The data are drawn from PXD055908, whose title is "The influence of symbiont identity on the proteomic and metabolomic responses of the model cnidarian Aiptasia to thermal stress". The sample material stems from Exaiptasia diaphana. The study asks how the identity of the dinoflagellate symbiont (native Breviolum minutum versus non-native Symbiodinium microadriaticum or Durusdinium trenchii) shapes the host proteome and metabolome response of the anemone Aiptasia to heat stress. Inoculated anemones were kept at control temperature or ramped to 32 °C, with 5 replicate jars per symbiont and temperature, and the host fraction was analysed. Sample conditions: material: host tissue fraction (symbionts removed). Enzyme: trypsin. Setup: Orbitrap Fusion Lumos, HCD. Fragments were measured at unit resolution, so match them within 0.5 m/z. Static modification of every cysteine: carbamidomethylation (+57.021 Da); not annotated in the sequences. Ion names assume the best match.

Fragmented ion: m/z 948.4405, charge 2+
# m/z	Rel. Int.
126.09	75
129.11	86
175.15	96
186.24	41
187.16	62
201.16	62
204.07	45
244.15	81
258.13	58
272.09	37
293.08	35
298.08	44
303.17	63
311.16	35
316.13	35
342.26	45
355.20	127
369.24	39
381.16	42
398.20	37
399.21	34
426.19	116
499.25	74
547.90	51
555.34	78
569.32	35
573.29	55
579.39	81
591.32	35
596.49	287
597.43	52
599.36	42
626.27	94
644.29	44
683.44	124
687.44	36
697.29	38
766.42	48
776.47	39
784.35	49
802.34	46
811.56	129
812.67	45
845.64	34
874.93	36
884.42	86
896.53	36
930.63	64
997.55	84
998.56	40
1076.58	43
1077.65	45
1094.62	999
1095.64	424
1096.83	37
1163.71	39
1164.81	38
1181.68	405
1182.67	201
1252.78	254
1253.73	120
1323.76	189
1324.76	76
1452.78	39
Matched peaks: 175.15 = y1, 187.16 = b2, 298.08 = b3-H2O, 303.17 = y2, 316.13 = b3, 355.20 = b4-H2O, 426.19 = b5-H2O, 547.90 = y10(2+), 555.34 = b6-H2O, 573.29 = b6, 579.39 = y5-NH3, 591.32 = y11(2+), 596.49 = y5, 597.43 = y5+i, 626.27 = b7-H2O, 644.29 = b7, 683.44 = y6, 687.44 = a8, 697.29 = b8-H2O, 784.35 = b9-H2O, 802.34 = b9, 811.56 = y7, 812.67 = y7+i, 997.55 = y9, 998.56 = y9+i, 1076.58 = y10-H2O, 1077.65 = y10-NH3, 1094.62 = y10, 1095.64 = y10+i, 1163.71 = y11-H2O, 1181.68 = y11, 1182.67 = y11+i, 1252.78 = y12, 1253.73 = y12+i, 1323.76 = y13, 1324.76 = y13+i, 1452.78 = y14
Call: EGEGAEAASPGEQSPPVQR, 99%
PTMs: none
Formula: C77H122N24O32
Calculated monoisotopic mass: 1894.8657 Da
Precursor error: +0.4 ppm
Backbone bonds with an ion: 13 of 18